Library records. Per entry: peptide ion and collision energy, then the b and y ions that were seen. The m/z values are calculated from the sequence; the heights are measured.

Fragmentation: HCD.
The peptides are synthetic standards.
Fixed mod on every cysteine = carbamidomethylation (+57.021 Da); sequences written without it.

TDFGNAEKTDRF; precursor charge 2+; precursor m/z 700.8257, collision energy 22
• 217.082:3 = b2
• 322.187:8 = y2
• 364.150:2 = b3
• 490.743:2 = y8²⁺
• 519.254:6 = y9²⁺
• 535.215:3 = b5
• 538.262:6 = y4
• 592.788:100 = y10²⁺
• 606.252:2 = b6
• 618.286:6 = b11²⁺
• 650.302:4 = y11²⁺
• 666.357:7 = y5
• 735.294:3 = b7
• 795.400:7 = y6
• 863.389:2 = b8
• 866.437:5 = y7
• 980.480:3 = y8
• 1037.501:6 = y9
• 1079.464:7 = b10
• 1184.569:2 = y10

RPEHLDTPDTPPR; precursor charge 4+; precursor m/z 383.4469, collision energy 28
• 175.119:45 = y1
• 185.116:21 = y3²⁺
• 235.640:4 = y4²⁺
• 254.161:19 = b2
• 260.635:11 = b4²⁺
• 272.172:92 = y2
• 317.177:4 = b5²⁺
• 369.224:86 = y3
• 374.690:82 = b6²⁺
• 383.204:100 = b3
• 388.188:2 = b10³⁺
• 425.214:92 = b7²⁺
• 470.272:21 = y4
• 473.741:6 = b8²⁺
• 520.263:32 = b4
• 531.254:47 = b9²⁺
• 581.778:1 = b10²⁺
• 585.299:4 = y5
• 633.347:11 = b5
• 748.374:28 = b6
• 849.421:22 = b7
• 1061.501:2 = b9

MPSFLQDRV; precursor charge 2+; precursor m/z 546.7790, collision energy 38
• 118.086:5 = y1
• 229.101:5 = b2
• 274.187:27 = y2
• 316.133:7 = b3
• 389.214:8 = y3
• 481.259:9 = y8²⁺
• 517.273:28 = y4
• 630.357:33 = y5
• 777.425:37 = y6
• 864.457:100 = y7
• 961.510:49 = y8

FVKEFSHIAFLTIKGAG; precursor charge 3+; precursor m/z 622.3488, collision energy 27
• 147.076:2 = y2
• 204.098:6 = y3
• 247.144:34 = b2
• 332.193:31 = y4
• 403.742:3 = y8²⁺
• 438.224:100 = b7²⁺
• 445.277:17 = y5
• 494.766:66 = b8²⁺
• 504.282:6 = b4
• 530.285:66 = b9²⁺
• 546.325:39 = y6
• 564.332:6 = y11²⁺
• 603.819:34 = b10²⁺
• 607.848:5 = y12²⁺
• 651.350:4 = b5
• 659.409:29 = y7
• 660.361:19 = b11²⁺
• 681.382:7 = y13²⁺
• 710.885:20 = b12²⁺
• 738.382:8 = b6
• 745.904:27 = y14²⁺
• 767.427:9 = b13²⁺
• 806.477:47 = y8
• 809.951:75 = y15²⁺
• 859.485:8 = y16²⁺
• 859.985:7 = b15²⁺
• 875.441:31 = b7
• 877.514:70 = y9
• 988.525:3 = b8
• 990.598:10 = y10
• 1059.562:5 = b9

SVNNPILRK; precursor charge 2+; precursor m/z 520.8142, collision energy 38
• 147.113:3 = y1
• 187.108:27 = b2
• 301.151:11 = b3
• 303.214:8 = y2
• 313.721:8 = y5²⁺
• 370.742:1 = y6²⁺
• 415.194:3 = b4
• 416.298:10 = y3
• 427.764:2 = y7²⁺
• 512.246:1 = b5
• 529.382:9 = y4
• 626.435:100 = y5
• 740.478:27 = y6
• 854.521:56 = y7

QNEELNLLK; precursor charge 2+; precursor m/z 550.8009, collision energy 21
• 147.113:77 = y1
• 243.109:25 = b2
• 260.197:48 = y2
• 373.281:28 = y3
• 487.324:100 = y4
• 600.408:96 = y5
• 729.451:67 = y6
• 858.493:65 = y7
• 972.536:21 = y8

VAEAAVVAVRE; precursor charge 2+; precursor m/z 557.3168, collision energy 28
• 148.060:2 = y1
• 171.113:69 = b2
• 300.155:42 = b3
• 304.162:14 = y2
• 336.706:1 = y6²⁺
• 371.193:32 = b4
• 403.230:18 = y3
• 442.230:41 = b5
• 472.264:4 = y9²⁺
• 474.267:54 = y4
• 483.790:3 = b10²⁺
• 507.783:1 = y10²⁺
• 541.298:24 = b6
• 573.336:100 = y5
• 640.366:4 = b7
• 672.404:71 = y6
• 711.404:3 = b8
• 743.441:59 = y7
• 814.478:42 = y8
• 943.521:33 = y9
• 1014.558:12 = y10

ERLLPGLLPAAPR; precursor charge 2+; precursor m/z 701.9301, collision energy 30
• 175.119:20 = y1
• 637.409:100 = y12²⁺
• 891.541:60 = y9
• 892.561:40 = b8
• 1131.688:40 = b11

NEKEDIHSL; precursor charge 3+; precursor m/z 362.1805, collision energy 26
• 110.071:45 = imm H
• 132.102:18 = y1
• 219.134:40 = y2
• 235.142:4 = y4²⁺
• 244.093:4 = b2
• 292.656:4 = y5²⁺
• 356.193:100 = y3
• 421.224:46 = y7²⁺
• 433.704:5 = b7²⁺
• 469.277:49 = y4
• 485.746:14 = y8²⁺
• 501.230:2 = b4
• 584.304:41 = y5
• 616.257:4 = b5
• 713.346:39 = y6
• 729.341:4 = b6
• 841.441:2 = y7
• 970.484:2 = y8